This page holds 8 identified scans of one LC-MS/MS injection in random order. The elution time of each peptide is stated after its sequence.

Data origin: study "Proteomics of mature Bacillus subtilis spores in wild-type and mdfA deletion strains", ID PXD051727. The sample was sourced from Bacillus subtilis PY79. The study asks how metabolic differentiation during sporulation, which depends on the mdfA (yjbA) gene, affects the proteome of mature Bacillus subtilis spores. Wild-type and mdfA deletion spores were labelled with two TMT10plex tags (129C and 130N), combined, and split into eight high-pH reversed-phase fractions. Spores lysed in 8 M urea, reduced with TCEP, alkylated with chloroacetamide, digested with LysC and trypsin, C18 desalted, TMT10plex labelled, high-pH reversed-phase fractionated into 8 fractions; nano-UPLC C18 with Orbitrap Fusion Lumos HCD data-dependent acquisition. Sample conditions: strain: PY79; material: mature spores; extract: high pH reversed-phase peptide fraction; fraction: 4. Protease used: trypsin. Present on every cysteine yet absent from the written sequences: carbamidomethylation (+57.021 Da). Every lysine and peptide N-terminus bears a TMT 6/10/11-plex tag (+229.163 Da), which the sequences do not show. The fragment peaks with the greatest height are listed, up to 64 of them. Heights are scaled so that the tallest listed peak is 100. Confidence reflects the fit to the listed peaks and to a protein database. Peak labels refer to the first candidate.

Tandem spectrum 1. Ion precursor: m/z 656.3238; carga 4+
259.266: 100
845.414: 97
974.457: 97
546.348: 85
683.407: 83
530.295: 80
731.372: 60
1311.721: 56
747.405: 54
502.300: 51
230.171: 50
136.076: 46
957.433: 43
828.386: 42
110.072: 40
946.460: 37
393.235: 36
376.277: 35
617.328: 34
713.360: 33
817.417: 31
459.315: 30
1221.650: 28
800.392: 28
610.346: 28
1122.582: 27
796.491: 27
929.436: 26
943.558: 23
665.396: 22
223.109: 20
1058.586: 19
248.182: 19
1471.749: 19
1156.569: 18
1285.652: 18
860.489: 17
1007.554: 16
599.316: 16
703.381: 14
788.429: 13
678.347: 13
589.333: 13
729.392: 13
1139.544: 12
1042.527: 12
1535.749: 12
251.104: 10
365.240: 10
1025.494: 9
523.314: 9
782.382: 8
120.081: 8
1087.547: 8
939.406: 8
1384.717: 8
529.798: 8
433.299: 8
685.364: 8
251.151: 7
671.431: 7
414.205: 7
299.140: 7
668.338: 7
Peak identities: 845.414 [b5], 974.457 [b6], 546.348 [y3-CH4SO], 683.407 [y4-CH4SO], 530.295 [b2], 731.372 [b4], 747.405 [y4], 502.300 [a2], 230.171 [cleaved tag], 136.076 [imm(Y)], 957.433 [b6-NH3], 828.386 [b5-NH3], 110.072 [imm(H)], 946.460 [a6], 393.235 [b1], 376.277 [y1], 617.328 [b3], 713.360 [b4-H2O], 817.417 [a5], 459.315 [y2-CH4SO], 610.346 [y3], 796.491 [y5-CH4SO], 929.436 [b13-NH3++], 943.558 [y6-CH4SO], 223.109 [internal SY-CO], 1156.569 [b8-H2O], 860.489 [y5], 1007.554 [y6], 599.316 [b3-H2O], 703.381 [a4], 589.333 [a3], 729.392 [y4-H2O], 251.104 [internal SY], 365.240 [a1], 523.314 [y2], 120.081 [imm(F)], 1087.547 [b7], 251.151 [internal LH], 414.205 [b5-H2O++]
Possible sequences: {"YHSNNEISYYNFLHSM(ox)K picked at isotope +1": "very likely"}
tR = 56.6 min

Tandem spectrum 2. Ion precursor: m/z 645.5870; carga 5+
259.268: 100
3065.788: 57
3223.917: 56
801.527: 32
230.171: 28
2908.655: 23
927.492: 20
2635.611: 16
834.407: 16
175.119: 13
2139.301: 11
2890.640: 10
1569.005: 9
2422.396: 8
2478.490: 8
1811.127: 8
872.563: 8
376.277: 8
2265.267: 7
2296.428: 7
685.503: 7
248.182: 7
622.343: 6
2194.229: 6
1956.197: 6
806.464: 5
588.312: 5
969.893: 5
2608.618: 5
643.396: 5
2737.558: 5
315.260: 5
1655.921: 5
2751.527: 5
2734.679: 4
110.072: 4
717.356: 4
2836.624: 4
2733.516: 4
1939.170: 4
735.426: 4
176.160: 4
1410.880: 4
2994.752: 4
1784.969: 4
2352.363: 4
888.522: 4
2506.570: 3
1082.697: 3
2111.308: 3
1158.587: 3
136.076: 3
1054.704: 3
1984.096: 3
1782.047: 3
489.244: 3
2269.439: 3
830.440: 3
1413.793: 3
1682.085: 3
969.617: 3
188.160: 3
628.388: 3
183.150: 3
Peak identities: 3223.917 [precursor], 801.527 [b3], 230.171 [cleaved tag], 927.492 [y8], 175.119 [y1], 1569.005 [b8], 1811.127 [b10], 872.563 [b4], 588.312 [y5], 1655.921 [y12], 717.356 [y6], 1784.969 [y13], 2352.363 [y16], 1082.697 [b6], 1054.704 [a6], 489.244 [y4], 830.440 [y7], 1413.793 [y10], 1682.085 [b9], 969.617 [b5]
Possible sequences: {"VKDAPIKEIEEKPLEVAQDR": "near certain"}
tR = 65.5 min

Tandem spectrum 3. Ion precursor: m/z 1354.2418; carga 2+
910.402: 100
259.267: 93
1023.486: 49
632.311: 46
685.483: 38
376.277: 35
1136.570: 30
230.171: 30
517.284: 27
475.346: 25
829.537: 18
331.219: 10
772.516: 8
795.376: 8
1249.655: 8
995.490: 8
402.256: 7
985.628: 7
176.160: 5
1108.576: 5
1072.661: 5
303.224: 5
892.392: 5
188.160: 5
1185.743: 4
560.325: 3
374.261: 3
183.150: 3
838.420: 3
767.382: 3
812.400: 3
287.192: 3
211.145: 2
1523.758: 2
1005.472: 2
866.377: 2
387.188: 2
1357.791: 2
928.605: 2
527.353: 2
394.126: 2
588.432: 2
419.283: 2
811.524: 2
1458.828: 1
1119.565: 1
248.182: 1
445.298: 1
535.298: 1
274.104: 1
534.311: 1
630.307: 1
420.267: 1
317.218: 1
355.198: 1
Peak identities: 910.402 [b6], 1023.486 [b7], 632.311 [b4], 685.483 [y4], 376.277 [y1], 1136.570 [b8], 230.171 [cleaved tag], 517.284 [b3], 475.346 [y2], 829.537 [y6], 331.219 [b1], 772.516 [y5], 795.376 [b5], 1249.655 [b9], 995.490 [a7], 402.256 [b2], 985.628 [y8], 1108.576 [a8], 1072.661 [y9], 303.224 [a1], 892.392 [b6-H2O], 1185.743 [y10], 374.261 [a2], 183.150 [internal PI-CO], 767.382 [a5], 211.145 [internal PI], 1005.472 [b7-H2O], 387.188 [internal LTGD], 1357.791 [y12], 928.605 [y7], 394.126 [internal DDY], 588.432 [y3], 811.524 [y6-H2O], 1458.828 [y13], 274.104 [internal TGD], 355.198 [internal GSPI]
Possible sequences: {"TADDYDLILTGDLSGVGSPIVK": "near certain"}
tR = 95.2 min

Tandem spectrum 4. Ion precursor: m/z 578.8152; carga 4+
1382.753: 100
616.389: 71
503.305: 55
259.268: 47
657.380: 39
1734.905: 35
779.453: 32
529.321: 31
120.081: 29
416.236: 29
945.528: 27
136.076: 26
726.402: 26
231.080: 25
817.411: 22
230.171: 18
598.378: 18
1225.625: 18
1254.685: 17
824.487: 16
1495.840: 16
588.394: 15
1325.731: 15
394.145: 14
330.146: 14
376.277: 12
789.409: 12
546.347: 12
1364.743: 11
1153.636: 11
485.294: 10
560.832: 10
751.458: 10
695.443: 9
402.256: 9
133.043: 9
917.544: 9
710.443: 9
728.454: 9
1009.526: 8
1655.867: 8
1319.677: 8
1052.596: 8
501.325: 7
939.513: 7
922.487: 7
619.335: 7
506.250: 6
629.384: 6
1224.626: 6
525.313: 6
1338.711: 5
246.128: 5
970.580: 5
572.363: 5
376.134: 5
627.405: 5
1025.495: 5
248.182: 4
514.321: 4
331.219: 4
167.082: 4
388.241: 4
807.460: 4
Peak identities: 1382.753 [y10], 657.380 [b4], 529.321 [b3], 416.236 [b2], 136.076 [imm(Y)], 817.411 [b5], 230.171 [cleaved tag], 1254.685 [y8], 824.487 [y4], 1495.840 [y11], 1325.731 [y9], 376.277 [y1], 1364.743 [y10-H2O], 1153.636 [y7], 695.443 [y3], 133.043 [imm(C(cam))], 1655.867 [y12], 1052.596 [y6], 501.325 [a3], 939.513 [y5], 922.487 [y5-NH3], 619.335 [y8-NH3++], 629.384 [a4], 388.241 [a2], 807.460 [y4-NH3]
Possible sequences: {"GELQCIGATTLDEYRK": "near certain"}
tR = 60.8 min

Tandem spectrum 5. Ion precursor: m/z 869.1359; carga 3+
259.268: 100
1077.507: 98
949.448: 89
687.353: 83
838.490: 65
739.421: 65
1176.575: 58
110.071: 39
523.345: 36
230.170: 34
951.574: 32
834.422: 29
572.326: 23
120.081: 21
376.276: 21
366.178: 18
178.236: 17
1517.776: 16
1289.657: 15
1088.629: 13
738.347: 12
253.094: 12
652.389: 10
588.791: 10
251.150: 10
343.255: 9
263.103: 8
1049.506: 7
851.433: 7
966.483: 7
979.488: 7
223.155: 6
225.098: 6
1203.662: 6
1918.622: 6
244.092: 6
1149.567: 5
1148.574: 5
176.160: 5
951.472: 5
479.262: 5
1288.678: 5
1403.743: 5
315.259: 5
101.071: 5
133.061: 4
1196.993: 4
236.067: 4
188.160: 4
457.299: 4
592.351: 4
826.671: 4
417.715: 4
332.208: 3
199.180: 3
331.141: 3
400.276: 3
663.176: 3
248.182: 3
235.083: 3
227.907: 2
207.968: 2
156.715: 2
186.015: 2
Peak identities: 1077.507 [b8], 949.448 [b7], 687.353 [b5], 838.490 [y5], 739.421 [y4], 1176.575 [b9], 110.071 [imm(H)], 523.345 [y2], 230.170 [cleaved tag], 951.574 [y6], 834.422 [b6], 572.326 [b4], 120.081 [imm(F)], 376.276 [y1], 366.178 [internal IDH], 1517.776 [b12], 1289.657 [b10], 1088.629 [y7], 253.094 [internal DH], 652.389 [y3], 251.150 [internal HL], 343.255 [b1], 263.103 [internal DF], 1049.506 [a8], 223.155 [internal HL-CO], 225.098 [internal DH-CO], 1203.662 [y8], 244.092 [internal DQ], 1148.574 [a9], 479.262 [internal IIDH], 315.259 [a1], 101.071 [imm(Q)], 457.299 [b3], 400.276 [b2]
Possible sequences: {"LGGDDFDQVIIDHLVSEFK": "near certain"}
tR = 112.5 min

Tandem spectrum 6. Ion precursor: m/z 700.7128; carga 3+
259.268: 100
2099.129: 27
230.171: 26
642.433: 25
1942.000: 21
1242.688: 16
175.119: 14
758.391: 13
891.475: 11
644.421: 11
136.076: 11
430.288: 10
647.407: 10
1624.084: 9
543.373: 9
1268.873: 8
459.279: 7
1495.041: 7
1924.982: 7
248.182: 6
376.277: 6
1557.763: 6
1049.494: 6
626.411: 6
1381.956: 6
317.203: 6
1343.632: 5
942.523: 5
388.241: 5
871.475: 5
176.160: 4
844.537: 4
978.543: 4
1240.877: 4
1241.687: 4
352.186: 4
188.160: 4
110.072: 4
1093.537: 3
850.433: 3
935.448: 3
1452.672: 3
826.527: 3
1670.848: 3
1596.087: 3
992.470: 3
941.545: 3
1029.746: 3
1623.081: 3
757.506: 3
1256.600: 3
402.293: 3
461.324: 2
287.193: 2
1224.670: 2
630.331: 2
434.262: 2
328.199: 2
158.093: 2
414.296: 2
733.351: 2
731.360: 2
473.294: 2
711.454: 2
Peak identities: 230.171 [cleaved tag], 175.119 [y1], 891.475 [y5], 644.421 [b4], 136.076 [imm(Y)], 430.288 [b2], 647.407 [y3], 543.373 [b3], 1557.763 [y11], 626.411 [b4-H2O], 317.203 [b1], 1343.632 [y9], 844.537 [b6], 1093.537 [y7], 826.527 [b6-H2O], 1670.848 [y12], 757.506 [b5], 1256.600 [y8], 402.293 [a2], 158.093 [y1-NH3]
Possible sequences: {"SLLTLSYSDEDKDR": "near certain"}
Likely interfering peptide: KNKPILLEVEPVDEDDTDTEKR, charge 5, m/z 700.80; its peaks: 978.543 [y6], 1268.873 [b5], 1381.956 [b6], 1452.672 [y10], 1495.041 [b7], 1624.084 [b8]
tR = 58.7 min

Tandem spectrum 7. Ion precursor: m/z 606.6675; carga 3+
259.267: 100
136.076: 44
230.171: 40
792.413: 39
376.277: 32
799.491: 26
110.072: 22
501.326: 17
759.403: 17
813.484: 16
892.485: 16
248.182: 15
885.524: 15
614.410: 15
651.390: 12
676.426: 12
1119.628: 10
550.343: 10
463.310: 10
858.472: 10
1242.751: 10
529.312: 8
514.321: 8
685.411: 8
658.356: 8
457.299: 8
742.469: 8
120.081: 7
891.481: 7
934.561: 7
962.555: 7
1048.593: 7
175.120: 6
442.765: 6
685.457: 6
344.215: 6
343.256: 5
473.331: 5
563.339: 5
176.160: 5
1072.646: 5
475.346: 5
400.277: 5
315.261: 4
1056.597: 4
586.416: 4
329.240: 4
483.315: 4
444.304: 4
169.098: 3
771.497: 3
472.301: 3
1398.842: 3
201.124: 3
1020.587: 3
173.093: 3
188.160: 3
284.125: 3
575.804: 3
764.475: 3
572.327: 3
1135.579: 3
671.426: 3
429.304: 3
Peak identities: 136.076 [imm(Y)], 230.171 [cleaved tag], 792.413 [b5], 376.277 [y1], 651.390 [y4], 550.343 [y3], 463.310 [y2], 514.321 [b3], 457.299 [b2], 891.481 [b6], 344.215 [b1], 764.475 [y5], 429.304 [a2]
Possible sequences: {"NIGYDVYLTSSK": "very likely"}
tR = 62.5 min

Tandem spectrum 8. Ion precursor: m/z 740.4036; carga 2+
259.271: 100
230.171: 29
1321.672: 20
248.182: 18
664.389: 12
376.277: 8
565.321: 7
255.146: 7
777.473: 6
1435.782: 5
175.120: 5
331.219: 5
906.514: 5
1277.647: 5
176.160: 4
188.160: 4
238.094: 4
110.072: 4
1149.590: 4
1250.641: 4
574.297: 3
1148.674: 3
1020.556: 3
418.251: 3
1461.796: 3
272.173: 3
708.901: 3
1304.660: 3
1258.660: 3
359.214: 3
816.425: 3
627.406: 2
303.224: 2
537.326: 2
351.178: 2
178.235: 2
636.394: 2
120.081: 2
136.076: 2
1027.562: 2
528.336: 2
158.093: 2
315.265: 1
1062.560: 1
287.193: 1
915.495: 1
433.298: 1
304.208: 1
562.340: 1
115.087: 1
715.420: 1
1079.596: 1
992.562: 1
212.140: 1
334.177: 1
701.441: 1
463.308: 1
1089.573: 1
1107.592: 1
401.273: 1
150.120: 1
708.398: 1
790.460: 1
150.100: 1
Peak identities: 230.171 [cleaved tag], 664.389 [b4], 565.321 [b3], 255.146 [y2-NH3], 777.473 [b5], 175.120 [y1], 331.219 [b1], 906.514 [b6], 1149.590 [y10], 574.297 [y5], 1020.556 [b7], 418.251 [b2], 272.173 [y2], 816.425 [y7], 303.224 [a1], 537.326 [a3], 636.394 [a4], 120.081 [imm(F)], 158.093 [y1-NH3], 1062.560 [y9], 915.495 [y8], 1079.596 [a8], 992.562 [a7], 334.177 [internal SFV], 1089.573 [b8-H2O], 1107.592 [b8]
Possible sequences: {"TSFVLENSTPR": "near certain"}
tR = 47.3 min